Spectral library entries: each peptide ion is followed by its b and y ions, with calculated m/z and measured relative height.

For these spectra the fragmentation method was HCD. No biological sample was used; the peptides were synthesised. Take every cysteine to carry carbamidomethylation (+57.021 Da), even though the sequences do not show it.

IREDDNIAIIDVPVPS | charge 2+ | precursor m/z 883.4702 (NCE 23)
ion 203.103: 999 y(2)
ion 399.224: 400 y(4)
ion 464.230: 20 b(8)++
ion 498.292: 30 y(5)
ion 520.772: 70 b(9)++
ion 577.314: 40 b(10)++
ion 613.319: 20 y(6)
ion 634.828: 190 b(11)++
ion 684.362: 150 b(12)++
ion 726.403: 60 y(7)
ion 732.888: 70 b(13)++
ion 782.422: 50 b(14)++
ion 856.416: 40 b(7)
ion 927.453: 40 b(8)
ion 1040.537: 130 b(9)
ion 1153.621: 70 b(10)
ion 1268.648: 70 b(11)
ion 1367.717: 310 b(12)
ion 1563.838: 230 b(14)

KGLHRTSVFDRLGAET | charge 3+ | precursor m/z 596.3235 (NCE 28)
ion 120.066: 150 y(1)
ion 186.124: 20 b(2)
ion 249.108: 20 y(2)
ion 296.688: 20 b(5)++
ion 299.208: 20 b(3)
ion 347.211: 10 b(6)++
ion 390.727: 30 b(7)++
ion 440.262: 40 b(8)++
ion 454.727: 10 y(8)++
ion 513.796: 30 b(9)++
ion 571.309: 60 b(10)++
ion 646.352: 70 y(6)
ion 649.360: 30 b(11)++
ion 676.352: 60 y(12)++
ion 705.902: 20 b(12)++
ion 734.413: 10 b(13)++
ion 744.881: 210 y(13)++
ion 769.931: 50 b(14)++
ion 801.423: 160 y(14)++
ion 829.934: 999 y(15)++
ion 834.452: 170 b(15)++
ion 908.447: 80 y(8)
ion 1007.516: 20 y(9)
ion 1195.595: 20 y(11)

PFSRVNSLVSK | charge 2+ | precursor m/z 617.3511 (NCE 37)
ion 147.113: 410 y(1)
ion 234.145: 999 y(2)
ion 245.128: 80 b(2)
ion 332.160: 20 b(3)
ion 333.213: 170 y(3)
ion 351.190: 120 b(6)++
ion 394.706: 390 b(7)++
ion 446.297: 10 y(4)
ion 451.248: 110 b(8)++
ion 488.262: 110 b(4)
ion 533.329: 20 y(5)
ion 544.298: 40 b(10)++
ion 568.825: 10 y(10)++
ion 587.330: 30 b(5)
ion 647.372: 10 y(6)
ion 701.373: 90 b(6)
ion 746.441: 10 y(7)
ion 788.405: 569 b(7)
ion 901.489: 799 b(8)
ion 989.574: 70 y(9)
ion 1000.557: 350 b(9)
ion 1087.589: 80 b(10)
ion 1136.642: 60 y(10)

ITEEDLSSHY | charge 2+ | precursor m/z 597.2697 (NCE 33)
ion 182.081: 310 y(1)
ion 215.139: 619 b(2)
ion 319.140: 919 y(2)
ion 406.172: 430 y(3)
ion 493.204: 689 y(4)
ion 606.288: 450 y(5)
ion 721.315: 470 y(6)
ion 850.358: 699 y(7)
ion 979.400: 999 y(8)
ion 1080.448: 949 y(9)

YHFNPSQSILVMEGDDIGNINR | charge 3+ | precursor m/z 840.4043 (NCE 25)
ion 175.119: 50 y(1)
ion 289.162: 220 y(2)
ion 301.130: 30 b(2)
ion 402.246: 100 y(3)
ion 481.212: 140 b(8)++
ion 516.289: 180 y(4)
ion 537.754: 210 b(9)++
ion 562.241: 130 b(4)
ion 573.310: 739 y(5)
ion 594.296: 579 b(10)++
ion 617.280: 160 y(11)++
ion 643.830: 480 b(11)++
ion 659.294: 30 b(5)
ion 666.814: 100 y(12)++
ion 686.394: 260 y(6)
ion 709.350: 50 b(12)++
ion 723.356: 30 y(13)++
ion 773.872: 120 b(13)++
ion 801.421: 130 y(7)
ion 823.414: 30 y(15)++
ion 874.384: 110 b(7)
ion 916.448: 210 y(8)
ion 917.409: 180 b(16)++
ion 961.416: 180 b(8)
ion 973.470: 999 y(9)
ion 1074.500: 360 b(9)
ion 1102.512: 589 y(10)
ion 1187.584: 440 b(10)
ion 1233.553: 579 y(11)
ion 1286.653: 400 b(11)
ion 1332.621: 200 y(12)
ion 1417.693: 100 b(12)
ion 1445.705: 100 y(13)

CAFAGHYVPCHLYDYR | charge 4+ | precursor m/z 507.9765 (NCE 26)
ion 175.119: 20 y(1)
ion 232.075: 200 b(2)
ion 308.640: 70 y(4)++
ion 322.634: 120 b(6)++
ion 338.182: 719 y(2)
ion 365.182: 10 y(5)++
ion 375.171: 20 y(8)+++
ion 379.143: 60 b(3)
ion 404.166: 90 b(7)++
ion 433.711: 60 y(6)++
ion 434.183: 90 b(11)+++
ion 453.209: 60 y(3)
ion 453.700: 40 b(8)++
ion 471.878: 40 b(12)+++
ion 507.202: 10 b(5)
ion 508.235: 999 y(11)+++
ion 513.727: 30 y(7)++
ion 527.242: 170 y(12)+++
ion 550.921: 330 y(13)+++
ion 562.253: 480 y(8)++
ion 564.575: 130 b(14)+++
ion 599.944: 749 y(14)+++
ion 611.787: 140 y(9)++
ion 616.273: 340 y(4)
ion 623.623: 290 y(15)+++
ion 644.261: 60 b(6)
ion 650.771: 50 b(11)++
ion 693.319: 110 y(10)++
ion 729.357: 200 y(5)
ion 790.359: 20 y(12)++
ion 807.324: 20 b(7)
ion 825.878: 20 y(13)++
ion 866.416: 70 y(6)
ion 906.393: 40 b(8)
ion 1123.499: 50 y(8)

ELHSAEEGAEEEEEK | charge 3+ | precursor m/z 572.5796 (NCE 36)
ion 147.113: 669 y(1)
ion 276.155: 609 y(2)
ion 380.193: 599 b(3)
ion 405.198: 350 y(3)
ion 467.225: 340 b(4)
ion 534.241: 599 y(4)
ion 538.262: 290 b(5)
ion 663.283: 859 y(5)
ion 667.305: 500 b(6)
ion 792.326: 999 y(6)
ion 796.347: 180 b(7)
ion 853.369: 579 b(8)
ion 863.363: 210 y(7)
ion 920.384: 310 y(8)
ion 924.406: 180 b(9)

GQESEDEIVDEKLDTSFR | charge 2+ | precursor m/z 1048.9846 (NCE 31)
ion 175.119: 80 y(1)
ion 186.087: 360 b(2)
ion 315.130: 200 b(3)
ion 402.162: 40 b(4)
ion 409.219: 80 y(3)
ion 510.267: 639 y(4)
ion 625.294: 440 y(5)
ion 646.231: 80 b(6)
ion 738.378: 480 y(6)
ion 775.274: 160 b(7)
ion 783.886: 200 y(13)++
ion 866.473: 360 y(7)
ion 888.358: 120 b(8)
ion 891.923: 400 y(15)++
ion 956.445: 280 y(16)++
ion 995.516: 639 y(8)
ion 1110.543: 839 y(9)
ion 1209.611: 999 y(10)
ion 1322.695: 360 y(11)
ion 1451.738: 80 y(12)
ion 1566.765: 80 y(13)

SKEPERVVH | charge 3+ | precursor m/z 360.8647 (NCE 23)
ion 156.077: 974 y(1)
ion 173.092: 13 b(3)++
ion 216.134: 240 b(2)
ion 255.145: 25 y(2)
ion 255.661: 51 y(4)++
ion 286.140: 25 b(5)++
ion 345.177: 164 b(3)
ion 364.190: 63 b(6)++
ion 368.709: 923 y(6)++
ion 433.230: 999 y(7)++
ion 463.259: 152 b(8)++
ion 497.277: 202 y(8)++
ion 510.315: 25 y(4)
ion 639.357: 25 y(5)
ion 736.410: 51 y(6)

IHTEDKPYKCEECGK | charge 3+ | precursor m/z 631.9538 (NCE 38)
ion 147.113: 190 y(1)
ion 204.134: 230 y(2)
ion 251.150: 999 b(2)
ion 364.165: 529 y(3)
ion 493.208: 130 y(4)
ion 585.750: 220 y(9)++
ion 622.250: 120 y(5)
ion 649.797: 210 y(10)++
ion 771.832: 130 y(12)++
ion 782.281: 370 y(6)
ion 822.356: 220 y(13)++
ion 910.376: 240 y(7)
ion 1073.439: 120 y(8)
ion 1170.492: 480 y(9)

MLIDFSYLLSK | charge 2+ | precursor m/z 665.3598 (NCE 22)
ion 147.113: 20 y(1)
ion 234.145: 110 y(2)
ion 245.132: 999 b(2)
ion 347.229: 70 y(3)
ion 358.216: 200 b(3)
ion 460.313: 40 y(4)
ion 473.243: 120 b(4)
ion 543.297: 170 y(9)++
ion 599.840: 60 y(10)++
ion 620.311: 40 b(5)
ion 623.376: 60 y(5)
ion 707.343: 20 b(6)
ion 710.408: 170 y(6)
ion 857.477: 210 y(7)
ion 870.407: 20 b(7)
ion 972.504: 619 y(8)
ion 983.491: 30 b(8)
ion 1085.588: 899 y(9)
ion 1096.575: 20 b(9)
ion 1198.672: 90 y(10)

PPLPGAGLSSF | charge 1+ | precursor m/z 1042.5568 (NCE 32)
ion 195.113: 30 b(2)
ion 308.197: 130 b(3)
ion 340.150: 10 y(3)
ion 405.250: 60 b(4)
ion 462.271: 40 b(5)
ion 510.256: 10 y(5)
ion 533.308: 90 b(6)
ion 581.293: 10 y(6)
ion 590.330: 60 b(7)
ion 638.314: 10 y(7)
ion 703.414: 100 b(8)
ion 735.367: 999 y(8)
ion 790.446: 50 b(9)
ion 848.451: 90 y(9)
ion 877.478: 40 b(10)
ion 945.504: 80 y(10)